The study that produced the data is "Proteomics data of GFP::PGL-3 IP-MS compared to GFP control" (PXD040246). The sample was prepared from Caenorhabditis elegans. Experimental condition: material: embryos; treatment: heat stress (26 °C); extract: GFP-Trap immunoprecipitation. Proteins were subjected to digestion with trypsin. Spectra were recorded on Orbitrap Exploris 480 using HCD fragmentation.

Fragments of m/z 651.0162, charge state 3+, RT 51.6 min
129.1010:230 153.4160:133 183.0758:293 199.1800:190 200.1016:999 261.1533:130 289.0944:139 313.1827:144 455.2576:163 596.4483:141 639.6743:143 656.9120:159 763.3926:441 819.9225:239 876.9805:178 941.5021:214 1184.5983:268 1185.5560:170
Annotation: y1-H2O (129.1010), b2-NH3 (183.0758), b2 (200.1016), y3 (261.1533), b3 (313.1827), int IINN (455.2576), y14++ (763.3926), y15++ (819.9225), y9 (941.5021), y11 (1184.5983)
Peptide: AQIINNIGWHLTDLTGGK
ID confidence: 90%
PTMs: none
Molecular formula: C87H139N25O26
Error: -2.8 ppm
Intensity explained: 71%
Organism: Caenorhabditis elegans
Order taken from the database: A1-Q2, N5-I7, G8-W9, H10-T15, G16-K18